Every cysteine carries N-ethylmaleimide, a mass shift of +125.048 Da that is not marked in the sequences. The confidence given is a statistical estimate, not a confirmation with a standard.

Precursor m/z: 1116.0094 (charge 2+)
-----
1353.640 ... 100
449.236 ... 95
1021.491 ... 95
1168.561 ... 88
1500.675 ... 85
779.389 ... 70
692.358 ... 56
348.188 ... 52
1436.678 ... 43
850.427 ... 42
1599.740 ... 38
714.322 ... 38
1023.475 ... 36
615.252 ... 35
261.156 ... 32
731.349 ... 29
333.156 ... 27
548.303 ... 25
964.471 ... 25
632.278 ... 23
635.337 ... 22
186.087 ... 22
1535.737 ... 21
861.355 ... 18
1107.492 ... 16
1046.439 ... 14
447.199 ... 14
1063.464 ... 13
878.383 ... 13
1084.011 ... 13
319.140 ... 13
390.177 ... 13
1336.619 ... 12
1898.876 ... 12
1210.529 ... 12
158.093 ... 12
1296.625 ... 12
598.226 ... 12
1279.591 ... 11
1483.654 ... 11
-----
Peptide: NAFGNQVM[+15.9949]GQFGNASGSVTSNK, probability 99%
Mods: oxidation on M8; Error: -1.4 ppm; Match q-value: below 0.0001; Protein: Transcriptional regulator ATRX homolog (XNP, Q9GQN5); Order not shown by the fragments: N1-A2, N5-Q6, N21-K22
What each peak is: y2 at 261.156, y3 at 348.188, y4 at 449.236, y5 at 548.303, y6 at 635.337, y7 at 692.358, y8 at 779.389, y9 at 850.427, y10 at 964.471, y11 at 1021.491, y12 at 1168.561, y13 at 1296.625, y14 at 1353.640, y15 at 1500.675, y16 at 1599.740, y19 at 1898.876, y20 2+ at 1023.475, b2 at 186.087, b3 at 333.156, b4 at 390.177, b6 at 632.278, b7 at 731.349, b8 at 878.383, b10 at 1063.464, b11 at 1210.529, y13-NH3 at 1279.591, y14-NH3 at 1336.619, y15-CH4SO at 1436.678, y15-NH3 at 1483.654, y16-CH4SO at 1535.737, b6-NH3 at 615.252, b7-NH3 at 714.322, b8-NH3 at 861.355, b10-NH3 at 1046.439, a2 at 158.093, parent-CH4SO 2+ at 1084.011, parent-NH3 2+ at 1107.492, int. FGN at 319.140, int. FGNQ at 447.199

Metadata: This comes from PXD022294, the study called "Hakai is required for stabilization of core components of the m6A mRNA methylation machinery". The sample originates from Drosophila melanogaster. Enzyme: trypsin. Mass spectrometer: Q Exactive Plus. Fragmentation method: HCD.